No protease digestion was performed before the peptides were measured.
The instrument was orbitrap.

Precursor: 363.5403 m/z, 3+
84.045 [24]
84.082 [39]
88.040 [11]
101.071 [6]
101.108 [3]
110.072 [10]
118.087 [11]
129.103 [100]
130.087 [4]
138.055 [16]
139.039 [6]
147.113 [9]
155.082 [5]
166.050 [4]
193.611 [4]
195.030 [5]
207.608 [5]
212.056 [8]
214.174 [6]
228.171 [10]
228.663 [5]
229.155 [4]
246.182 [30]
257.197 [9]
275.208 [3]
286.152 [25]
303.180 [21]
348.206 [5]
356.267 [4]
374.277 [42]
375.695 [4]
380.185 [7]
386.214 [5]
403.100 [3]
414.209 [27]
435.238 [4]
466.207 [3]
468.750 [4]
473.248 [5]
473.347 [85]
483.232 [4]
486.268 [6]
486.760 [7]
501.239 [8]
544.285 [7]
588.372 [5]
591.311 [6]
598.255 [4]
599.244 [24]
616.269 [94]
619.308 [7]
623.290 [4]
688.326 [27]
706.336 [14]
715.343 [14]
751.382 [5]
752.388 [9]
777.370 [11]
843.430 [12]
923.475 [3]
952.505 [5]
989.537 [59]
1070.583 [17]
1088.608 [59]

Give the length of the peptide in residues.
Number of residues: 9.

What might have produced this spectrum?
  REQSDVKKV | almost certain

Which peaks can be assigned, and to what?
616.269	b5
473.347	y4
1088.608	precursor
374.277	y3
84.082	K-NH3 immonium
246.182	y2
414.209	b3
286.152	b2
84.045	E-H2O immonium
599.244	b5-NH3
715.343	b6
843.430	b7
118.087	y1
88.040	D immonium
228.171	y2-H2O
257.197	internal-KK
501.239	b4
486.268	b8++
101.071	Q immonium
386.214	a3
473.248	a4
228.663	y4-NH3++
207.608	b3++
588.372	y5
356.267	y3-H2O
483.232	b4-H2O
598.255	b5-H2O
229.155	y2-NH3
101.108	K immonium

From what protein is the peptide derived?
UAP56-interacting factor (FYTTD1, Q96QD9), residues 262 to 270.

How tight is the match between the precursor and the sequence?
Calculated m/z: 363.5401; error: +0.5 ppm.

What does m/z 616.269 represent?
m/z 616.269 = b5; the first 5 residues (REQSD), charge 1+.

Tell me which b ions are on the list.
b2, b3, b4, b5, b6, b7 and b8.